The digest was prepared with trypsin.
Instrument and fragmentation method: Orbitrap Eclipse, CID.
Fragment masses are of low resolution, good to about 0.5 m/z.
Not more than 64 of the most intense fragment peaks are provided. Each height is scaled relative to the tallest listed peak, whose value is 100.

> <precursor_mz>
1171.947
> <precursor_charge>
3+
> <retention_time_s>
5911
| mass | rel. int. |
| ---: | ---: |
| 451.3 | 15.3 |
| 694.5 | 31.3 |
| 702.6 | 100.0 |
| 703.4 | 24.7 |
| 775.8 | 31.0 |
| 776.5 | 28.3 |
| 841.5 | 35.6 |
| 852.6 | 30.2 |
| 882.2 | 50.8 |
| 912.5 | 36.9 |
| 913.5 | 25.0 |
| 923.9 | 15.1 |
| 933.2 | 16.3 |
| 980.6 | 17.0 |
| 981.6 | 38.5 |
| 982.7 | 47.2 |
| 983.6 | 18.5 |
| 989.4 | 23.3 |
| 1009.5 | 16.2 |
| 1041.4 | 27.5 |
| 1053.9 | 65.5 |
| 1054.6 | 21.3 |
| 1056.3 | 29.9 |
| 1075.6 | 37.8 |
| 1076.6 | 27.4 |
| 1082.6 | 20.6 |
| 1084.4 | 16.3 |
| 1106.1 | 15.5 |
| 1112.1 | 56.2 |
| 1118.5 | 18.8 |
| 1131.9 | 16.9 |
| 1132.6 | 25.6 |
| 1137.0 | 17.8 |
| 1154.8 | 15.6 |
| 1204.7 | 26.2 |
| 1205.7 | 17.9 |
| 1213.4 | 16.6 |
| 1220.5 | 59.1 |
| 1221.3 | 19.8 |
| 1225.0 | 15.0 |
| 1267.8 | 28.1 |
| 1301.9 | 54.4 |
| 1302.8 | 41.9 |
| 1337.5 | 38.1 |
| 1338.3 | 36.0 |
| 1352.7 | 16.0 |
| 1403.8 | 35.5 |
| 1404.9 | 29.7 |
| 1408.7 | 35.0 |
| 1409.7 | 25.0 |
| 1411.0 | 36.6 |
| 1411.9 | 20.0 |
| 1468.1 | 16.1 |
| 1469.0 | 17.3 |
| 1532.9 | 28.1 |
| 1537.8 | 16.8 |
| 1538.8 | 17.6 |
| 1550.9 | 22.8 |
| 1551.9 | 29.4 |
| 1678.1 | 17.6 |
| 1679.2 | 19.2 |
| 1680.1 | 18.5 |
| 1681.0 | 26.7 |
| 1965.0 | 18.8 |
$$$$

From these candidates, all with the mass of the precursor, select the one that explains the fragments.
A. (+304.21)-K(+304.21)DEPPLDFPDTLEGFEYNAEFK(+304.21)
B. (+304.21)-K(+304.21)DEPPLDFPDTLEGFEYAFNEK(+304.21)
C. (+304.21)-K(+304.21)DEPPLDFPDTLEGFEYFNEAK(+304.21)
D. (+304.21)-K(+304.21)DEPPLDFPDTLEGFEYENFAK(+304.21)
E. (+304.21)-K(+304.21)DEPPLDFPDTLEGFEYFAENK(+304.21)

B ((+304.21)-K(+304.21)DEPPLDFPDTLEGFEYAFNEK(+304.21)). Compare the matched b and y ions: 19 for A, 24 for B, 19 for C, 19 for D and 21 for E.

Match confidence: 99%
Interpreted peaks: 451.3 y1+; 694.5 y3+; 702.6 b7++; 775.8 b8++; 841.5 y4+; 852.6 b2+; 882.2 b10++; 912.5 y5+; 913.5 y5+ 13C; 981.6 b3+; 982.7 y14++; 989.4 b12++; 1053.9 b13++; 1056.3 y15++; 1075.6 y6+; 1076.6 y6+ 13C; 1204.7 y7+; 1205.7 y7+ 13C; 1220.5 b16++; 1301.9 b17++; 1337.5 b18++; 1403.8 b7+; 1404.9 b7+ 13C; 1408.7 y9+; 1409.7 y9+ 13C; 1411.0 b19++; 1468.1 b20++; 1537.8 y10+; 1538.8 y10+ 13C; 1550.9 b8+